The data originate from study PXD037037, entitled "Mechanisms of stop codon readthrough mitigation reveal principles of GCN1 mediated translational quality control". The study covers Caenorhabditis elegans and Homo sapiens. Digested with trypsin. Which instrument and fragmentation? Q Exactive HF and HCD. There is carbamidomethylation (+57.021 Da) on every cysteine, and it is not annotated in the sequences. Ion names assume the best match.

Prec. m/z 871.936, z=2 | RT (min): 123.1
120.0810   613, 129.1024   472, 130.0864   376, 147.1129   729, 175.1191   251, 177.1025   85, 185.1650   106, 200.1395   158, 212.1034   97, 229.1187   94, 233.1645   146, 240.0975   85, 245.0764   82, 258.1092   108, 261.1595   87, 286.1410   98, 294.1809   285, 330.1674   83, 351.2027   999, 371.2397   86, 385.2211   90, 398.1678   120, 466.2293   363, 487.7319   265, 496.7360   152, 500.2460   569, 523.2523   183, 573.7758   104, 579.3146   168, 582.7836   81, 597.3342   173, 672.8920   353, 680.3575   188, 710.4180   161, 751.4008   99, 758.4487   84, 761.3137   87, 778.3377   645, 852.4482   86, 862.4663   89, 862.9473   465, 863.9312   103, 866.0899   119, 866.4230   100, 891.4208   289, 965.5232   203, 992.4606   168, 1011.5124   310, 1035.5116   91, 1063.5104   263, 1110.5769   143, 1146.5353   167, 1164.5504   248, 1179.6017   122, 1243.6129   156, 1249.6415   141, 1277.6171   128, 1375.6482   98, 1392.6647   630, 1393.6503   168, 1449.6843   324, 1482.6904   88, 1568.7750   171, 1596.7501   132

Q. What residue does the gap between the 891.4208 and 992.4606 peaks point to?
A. A gap of 101.0398 fits threonine (T), residue mass 101.0477.

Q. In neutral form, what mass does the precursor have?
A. 1741.857 Da, the result of (m/z minus 1.00728) times 2.

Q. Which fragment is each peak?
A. 147.1129 is y1, 294.1809 is y2, 351.2027 is y3, 466.2293 is y4, 579.3146 is y5, 680.3575 is y6, 751.4008 is y7, 852.4482 is y8, 965.5232 is y9, 1243.6129 is y11, 385.2211 is b3, 500.2460 is b4, 778.3377 is b6, 891.4208 is b7, 992.4606 is b8, 496.7360 is b8 2+, 1063.5104 is b9, 1164.5504 is b10, 582.7836 is b10 2+, 1392.6647 is b12, 1449.6843 is b13, 1596.7501 is b14, 129.1024 is y1-H2O, 130.0864 is y1-NH3, 761.3137 is b6-NH3, 487.7319 is b8-H2O 2+, 523.2523 is b9-H2O 2+, 1146.5353 is b10-H2O, 573.7758 is b10-H2O 2+, 1375.6482 is b12-NH3, 1035.5116 is a9, 229.1187 is VE internal, 245.0764 is ED internal, 286.1410 is LDG internal, 330.1674 is DIT internal, 120.0810 is imm F

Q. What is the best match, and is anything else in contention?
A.
1) RVEDYDITATLDGFK, probability 99%

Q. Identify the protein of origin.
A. Nicotinic receptor-associated protein 4 (nra-4, H2KYE0, Caenorhabditis elegans), residues 758 to 772.